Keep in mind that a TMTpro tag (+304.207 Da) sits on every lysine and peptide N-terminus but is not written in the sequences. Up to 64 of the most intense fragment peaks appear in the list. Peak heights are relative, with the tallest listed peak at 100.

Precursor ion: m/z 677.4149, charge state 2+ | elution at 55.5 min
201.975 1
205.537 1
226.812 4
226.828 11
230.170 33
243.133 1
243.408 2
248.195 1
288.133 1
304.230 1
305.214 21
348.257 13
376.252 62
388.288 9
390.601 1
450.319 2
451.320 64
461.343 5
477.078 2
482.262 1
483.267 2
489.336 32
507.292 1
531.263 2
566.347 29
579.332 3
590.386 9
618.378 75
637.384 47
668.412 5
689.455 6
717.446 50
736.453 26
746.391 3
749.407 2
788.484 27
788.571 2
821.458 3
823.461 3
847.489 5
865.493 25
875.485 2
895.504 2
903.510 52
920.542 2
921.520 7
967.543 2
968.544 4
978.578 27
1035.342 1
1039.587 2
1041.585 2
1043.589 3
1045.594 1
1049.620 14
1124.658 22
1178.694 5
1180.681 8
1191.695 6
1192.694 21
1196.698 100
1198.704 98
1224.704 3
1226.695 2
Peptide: ALEVADK
Match confidence: 0.99
Modified residues: only the fixed ones
Elemental formula: C48[13C]14H106N10[15N]4O18
Matched intensity: 59%
Cleavages seen: 6 of 6
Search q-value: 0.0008
Observed mass: 1352.815 Da
Order taken from the database: none
Matched peaks:
y1	451.320
y2	566.347
y3	637.384
y4	736.453
y5	865.493
y6	978.578
b1	376.252
b2	489.336
b3	618.378
b4	717.446
b5	788.484
b6	903.510
y5-H2O	847.489
a1	348.257
a2	461.343
a3	590.386
a4	689.455
parent-H2O++	668.412
int(LE)	243.133
whole tag	305.214

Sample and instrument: Enzymatic digestion was performed using trypsin. What were the spectra measured on? Orbitrap Fusion Lumos.